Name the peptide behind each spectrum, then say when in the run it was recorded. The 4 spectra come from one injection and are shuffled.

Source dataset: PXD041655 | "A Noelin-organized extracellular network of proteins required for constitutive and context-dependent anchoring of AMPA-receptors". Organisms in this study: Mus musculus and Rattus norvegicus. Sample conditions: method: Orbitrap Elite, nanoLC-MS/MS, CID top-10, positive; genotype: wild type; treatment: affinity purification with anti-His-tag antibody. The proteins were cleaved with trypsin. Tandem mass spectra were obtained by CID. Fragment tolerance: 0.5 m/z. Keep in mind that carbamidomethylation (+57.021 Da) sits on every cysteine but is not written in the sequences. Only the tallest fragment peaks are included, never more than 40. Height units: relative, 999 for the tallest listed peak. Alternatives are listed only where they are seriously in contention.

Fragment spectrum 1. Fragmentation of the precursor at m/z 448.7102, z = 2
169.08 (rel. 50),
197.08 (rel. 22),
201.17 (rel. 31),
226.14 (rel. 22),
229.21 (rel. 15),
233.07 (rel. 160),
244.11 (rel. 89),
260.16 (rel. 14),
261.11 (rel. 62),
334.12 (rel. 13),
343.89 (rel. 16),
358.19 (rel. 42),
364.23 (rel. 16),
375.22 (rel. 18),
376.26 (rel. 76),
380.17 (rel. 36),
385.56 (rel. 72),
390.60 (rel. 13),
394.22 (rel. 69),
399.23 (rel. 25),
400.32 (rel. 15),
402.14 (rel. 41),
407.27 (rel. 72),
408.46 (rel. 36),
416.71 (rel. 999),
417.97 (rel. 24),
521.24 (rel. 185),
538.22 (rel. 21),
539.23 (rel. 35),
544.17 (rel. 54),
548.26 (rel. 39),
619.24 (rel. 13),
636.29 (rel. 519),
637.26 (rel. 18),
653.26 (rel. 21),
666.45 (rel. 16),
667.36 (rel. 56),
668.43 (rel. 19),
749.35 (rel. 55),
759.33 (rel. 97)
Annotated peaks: 376.26 [y3]; 521.24 [b4]; 358.19 [y3-18]; 233.07 [a2]; 380.17 [a3]; 244.11 [y2-17 or b2-17]; 636.29 [y5 or b5]
Rank 1: MEFIDNK (confidence 90%)
RT (min): 24.6

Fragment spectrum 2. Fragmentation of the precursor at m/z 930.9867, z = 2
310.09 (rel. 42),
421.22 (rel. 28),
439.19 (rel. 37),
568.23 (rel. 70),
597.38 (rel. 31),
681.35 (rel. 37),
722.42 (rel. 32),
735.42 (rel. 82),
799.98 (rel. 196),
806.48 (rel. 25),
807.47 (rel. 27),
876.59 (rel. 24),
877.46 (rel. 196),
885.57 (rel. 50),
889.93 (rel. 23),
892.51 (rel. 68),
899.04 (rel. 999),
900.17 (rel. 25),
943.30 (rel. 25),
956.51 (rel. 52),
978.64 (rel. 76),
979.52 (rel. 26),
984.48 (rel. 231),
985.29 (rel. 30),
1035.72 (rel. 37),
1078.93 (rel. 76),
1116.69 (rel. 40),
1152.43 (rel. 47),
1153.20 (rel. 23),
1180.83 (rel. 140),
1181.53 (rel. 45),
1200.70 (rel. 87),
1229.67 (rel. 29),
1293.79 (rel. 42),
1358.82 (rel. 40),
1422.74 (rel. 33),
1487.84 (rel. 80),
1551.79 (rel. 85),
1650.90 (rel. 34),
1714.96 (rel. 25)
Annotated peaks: 310.09 [y2]; 439.19 [y3]; 568.23 [y4]; 681.35 [y5]; 877.46 [y7]; 1200.70 [y10]; 735.42 [y12(2+)]; 799.98 [y13(2+)]; 984.48 [b8]; 1293.79 [b11]; 1422.74 [b12]; 1551.79 [b13]; 1714.96 [b14]; 421.22 [y3-18]; 956.51 [a8]; 985.29 [b8 iso1]
Rank 1: M[Oxidation]DELRPLIPVLEEYK (confidence 99%)
RT (min): 66.9

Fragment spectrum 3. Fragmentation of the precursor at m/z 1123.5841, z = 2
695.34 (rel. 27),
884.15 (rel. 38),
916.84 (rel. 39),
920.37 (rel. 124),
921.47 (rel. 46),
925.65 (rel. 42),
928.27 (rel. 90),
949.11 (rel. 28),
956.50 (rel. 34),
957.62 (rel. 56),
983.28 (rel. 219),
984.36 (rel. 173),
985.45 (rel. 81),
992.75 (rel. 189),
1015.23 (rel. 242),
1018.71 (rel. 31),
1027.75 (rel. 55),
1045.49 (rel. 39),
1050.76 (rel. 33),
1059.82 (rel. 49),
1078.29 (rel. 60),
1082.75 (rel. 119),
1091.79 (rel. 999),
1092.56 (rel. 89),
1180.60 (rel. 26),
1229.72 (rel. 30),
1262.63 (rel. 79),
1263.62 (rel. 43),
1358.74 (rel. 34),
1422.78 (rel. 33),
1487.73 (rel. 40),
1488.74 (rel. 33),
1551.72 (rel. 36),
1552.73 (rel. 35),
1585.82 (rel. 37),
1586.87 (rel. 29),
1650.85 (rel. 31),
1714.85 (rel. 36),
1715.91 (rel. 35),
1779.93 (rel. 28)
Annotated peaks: 695.34 [y6]; 1262.63 [y11]; 1585.82 [y14]; 928.27 [y16(2+)]; 992.75 [y17(2+)]; 1180.60 [b10]; 1422.78 [b12]; 1551.72 [b13]; 1714.85 [b14]; 1015.23 [b17(2+)]; 1358.74 [y12-17]; 956.50 [a8]; 1263.62 [y11 iso1]; 1552.73 [b13 iso1]; 1586.87 [y14 iso1]; 1715.91 [b14 iso1]
Rank 1: M[Oxidation]DELRPLIPVLEEYKADAK (confidence 99%)
RT (min): 62.8

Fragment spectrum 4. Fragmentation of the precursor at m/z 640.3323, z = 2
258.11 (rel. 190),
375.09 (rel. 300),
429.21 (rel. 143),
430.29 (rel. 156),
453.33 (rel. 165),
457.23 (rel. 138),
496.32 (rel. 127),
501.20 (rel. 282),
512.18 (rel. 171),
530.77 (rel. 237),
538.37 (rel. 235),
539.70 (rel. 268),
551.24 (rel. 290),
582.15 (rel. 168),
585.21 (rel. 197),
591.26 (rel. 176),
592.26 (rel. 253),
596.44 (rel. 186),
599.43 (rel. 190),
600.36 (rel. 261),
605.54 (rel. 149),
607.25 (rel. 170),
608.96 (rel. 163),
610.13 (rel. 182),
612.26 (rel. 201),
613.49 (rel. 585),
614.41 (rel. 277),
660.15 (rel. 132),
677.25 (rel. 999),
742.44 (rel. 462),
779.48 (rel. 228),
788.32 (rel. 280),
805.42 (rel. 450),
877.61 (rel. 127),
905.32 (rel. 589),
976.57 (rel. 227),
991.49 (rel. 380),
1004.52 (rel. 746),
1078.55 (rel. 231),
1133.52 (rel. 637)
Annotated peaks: 375.09 [y3]; 538.37 [y4]; 779.48 [y6]; 501.20 [b4]; 742.44 [b6]; 905.32 [b7]; 453.33 [b7(2+)]; 1004.52 [b8]; 1133.52 [b9]; 258.11 [y2-18]; 596.44 [b5-18]; 976.57 [a8]
Rank 1: TQRDLQYVEK (confidence 99%)
RT (min): 26.0